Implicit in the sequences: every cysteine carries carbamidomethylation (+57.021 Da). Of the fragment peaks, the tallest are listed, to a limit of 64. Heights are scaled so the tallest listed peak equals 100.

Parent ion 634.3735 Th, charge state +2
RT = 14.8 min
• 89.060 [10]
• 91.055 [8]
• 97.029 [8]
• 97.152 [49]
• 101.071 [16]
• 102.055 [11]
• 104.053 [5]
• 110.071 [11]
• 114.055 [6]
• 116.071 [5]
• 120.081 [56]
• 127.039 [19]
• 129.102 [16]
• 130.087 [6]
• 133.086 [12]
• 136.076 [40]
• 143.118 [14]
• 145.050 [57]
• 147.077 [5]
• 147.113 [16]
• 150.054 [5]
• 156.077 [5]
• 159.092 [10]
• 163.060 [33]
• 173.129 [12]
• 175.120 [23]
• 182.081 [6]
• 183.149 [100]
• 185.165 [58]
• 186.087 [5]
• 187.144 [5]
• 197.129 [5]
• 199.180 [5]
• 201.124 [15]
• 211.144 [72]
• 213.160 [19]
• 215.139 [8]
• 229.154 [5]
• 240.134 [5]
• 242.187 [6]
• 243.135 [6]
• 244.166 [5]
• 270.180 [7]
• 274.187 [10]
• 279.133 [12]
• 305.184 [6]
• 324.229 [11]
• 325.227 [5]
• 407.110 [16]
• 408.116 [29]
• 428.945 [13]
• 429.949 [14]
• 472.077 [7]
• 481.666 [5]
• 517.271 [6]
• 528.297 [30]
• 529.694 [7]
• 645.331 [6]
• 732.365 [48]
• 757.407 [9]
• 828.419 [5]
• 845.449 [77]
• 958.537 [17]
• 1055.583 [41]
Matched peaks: Q immonium = 101.071; E immonium = 102.055; y1 = 175.120; a2 = 185.165; b2 = 213.160; y2 = 274.187; internal-IPI = 324.229; y4 = 517.271; y9 2+ = 528.297; y5 = 645.331; y6 = 732.365; y7-NH3 = 828.419; y7 = 845.449; y8 = 958.537; y9 = 1055.583
Top hit: VIPIISQNEVR
Confidence in the match: firm, 99%
Modified residues: none
Chemical formula: C56H98N16O17
Calculated monoisotopic mass: 1266.7296 Da
Matched intensity: 32%
Cleavages seen: 8 of 10
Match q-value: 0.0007
Measured neutral mass: 1266.732 Da
Residues the ladder does not order: V1-I2, N8-E9

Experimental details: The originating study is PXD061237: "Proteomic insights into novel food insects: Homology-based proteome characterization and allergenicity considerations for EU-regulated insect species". Proteins were cut into peptides with trypsin. Spectra were acquired on Q Exactive HF.